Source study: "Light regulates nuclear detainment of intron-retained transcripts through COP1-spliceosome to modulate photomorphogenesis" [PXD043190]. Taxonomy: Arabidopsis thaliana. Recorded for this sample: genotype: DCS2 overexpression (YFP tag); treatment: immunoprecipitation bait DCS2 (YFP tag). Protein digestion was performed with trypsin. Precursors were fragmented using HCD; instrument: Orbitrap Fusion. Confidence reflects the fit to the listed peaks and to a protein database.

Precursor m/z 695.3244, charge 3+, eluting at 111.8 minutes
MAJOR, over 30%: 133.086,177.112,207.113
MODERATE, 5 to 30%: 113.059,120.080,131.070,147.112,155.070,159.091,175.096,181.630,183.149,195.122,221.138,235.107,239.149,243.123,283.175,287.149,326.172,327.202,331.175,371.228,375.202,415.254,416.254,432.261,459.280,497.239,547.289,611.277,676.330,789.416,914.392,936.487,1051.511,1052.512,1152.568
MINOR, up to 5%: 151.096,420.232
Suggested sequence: SFPLDGNNSTDFIEDWVK
Estimated probability: 0.99
Other contenders: nothing close
Mods: none
Formula: C94H134N22O32
Calculated monoisotopic mass: 2082.9535 Da
Explained intensity: 39%
Bonds covered: 9 of 17
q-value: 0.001
Order taken from the database: S1-F2, P3-S9, W16-V17
Peak assignments:
147.112	y1
432.261	y3
547.289	y4
676.330	y5
789.416	y6
936.487	y7
1051.511	y8
1152.568	y9
235.107	b2
914.392	b9-18
207.113	a2
326.172	internal PLD
497.239	internal PLDGN
611.277	internal PLDGNN
120.080	imm. F
159.091	imm. W
1052.512	y8 M+1